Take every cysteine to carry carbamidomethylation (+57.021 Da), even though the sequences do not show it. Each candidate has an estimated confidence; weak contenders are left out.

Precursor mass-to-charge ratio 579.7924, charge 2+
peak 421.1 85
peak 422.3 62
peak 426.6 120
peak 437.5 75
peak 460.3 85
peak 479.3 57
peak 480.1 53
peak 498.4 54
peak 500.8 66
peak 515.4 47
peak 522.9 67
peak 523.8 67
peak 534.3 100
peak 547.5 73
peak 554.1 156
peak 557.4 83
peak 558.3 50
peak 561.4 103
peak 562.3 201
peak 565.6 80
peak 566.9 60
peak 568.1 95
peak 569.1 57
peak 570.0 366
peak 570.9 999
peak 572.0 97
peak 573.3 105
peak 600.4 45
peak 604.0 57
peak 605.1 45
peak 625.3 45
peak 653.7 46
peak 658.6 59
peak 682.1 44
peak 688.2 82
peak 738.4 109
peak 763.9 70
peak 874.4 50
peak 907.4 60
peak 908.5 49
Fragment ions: y4 = 554.1, y5 +A = 625.3, y6 +I = 738.4, b4 = 421.1, b5 +I = 534.3, p-H2O 2+ = 570.9
ID: YSAVIAYDTR [0.99]
Mods: none | Chemical formula: C52H79N13O17 | Bonds covered: 3 of 9 | From protein: Uncharacterized protein (KP509_15G039000, A0A8T2T7C2) | Residues whose order the peaks leave open: Y1-V4, Y7-R10

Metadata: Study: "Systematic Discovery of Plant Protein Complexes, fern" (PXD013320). The origin of the sample is Ceratopteris richardii. Sample details: run type: fraction series; material: frond extract; extract: native extract, size exclusion chromatography. Digestion of the proteins employed trypsin. Acquisition was done on Orbitrap Fusion. MS2 resolution: low (0.5 m/z tolerance).